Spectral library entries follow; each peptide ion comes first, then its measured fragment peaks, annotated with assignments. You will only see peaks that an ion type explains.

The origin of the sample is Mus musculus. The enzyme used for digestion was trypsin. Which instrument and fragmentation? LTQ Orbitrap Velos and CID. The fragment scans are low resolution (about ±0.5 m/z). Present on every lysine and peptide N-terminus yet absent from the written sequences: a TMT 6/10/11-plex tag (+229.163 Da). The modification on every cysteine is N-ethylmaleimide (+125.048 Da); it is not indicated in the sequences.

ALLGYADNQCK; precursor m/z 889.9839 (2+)
* 273.15 -> 7 a1,
* 301.22 -> 21 b1,
* 376.34 -> 7 y1,
* 386.34 -> 9 a2,
* 414.22 -> 36 b2,
* 499.50 -> 12 a3,
* 527.38 -> 43 b3,
* 584.44 -> 29 b4,
* 604.38 -> 17 y2,
* 732.21 -> 7 y3,
* 747.49 -> 35 b5,
* 748.42 -> 7 b5 M+1,
* 790.54 -> 7 a6,
* 818.55 -> 18 b6,
* 829.39 -> 7 y4-NH3,
* 846.37 -> 100 y4,
* 847.39 -> 19 y4 M+1,
* 880.84 -> 14 precursor-H2O++,
* 933.45 -> 85 b7,
* 934.57 -> 6 b7 M+1,
* 961.47 -> 20 y5,
* 1032.49 -> 52 y6,
* 1033.54 -> 7 y6 M+1,
* 1047.48 -> 9 b8,
* 1175.66 -> 10 b9,
* 1195.53 -> 25 y7,
* 1196.52 -> 7 y7 M+1,
* 1252.52 -> 85 y8,
* 1253.47 -> 15 y8 M+1,
* 1365.57 -> 38 y9,
* 1366.61 -> 11 y9 M+1,
* 1403.52 -> 9 b10,
* 1478.70 -> 27 y10
Match probability: 0.99

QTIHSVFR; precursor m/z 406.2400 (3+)
* 314.25 -> 12 y5-H2O++,
* 322.22 -> 3 y2,
* 323.26 -> 31 y5++,
* 355.20 -> 20 b4++,
* 398.80 -> 6 b5++,
* 400.31 -> 100 precursor-H2O+++,
* 421.26 -> 6 y3,
* 441.25 -> 2 b2-H2O,
* 459.25 -> 15 b2,
* 460.27 -> 2 b2 M+1,
* 508.28 -> 40 y4,
* 509.30 -> 5 y4 M+1,
* 544.35 -> 3 a3,
* 554.41 -> 4 b3-H2O,
* 572.33 -> 31 b3,
* 573.31 -> 4 b3 M+1,
* 627.34 -> 3 y5-H2O,
* 645.37 -> 15 y5,
* 646.31 -> 3 y5 M+1
Match probability: 0.99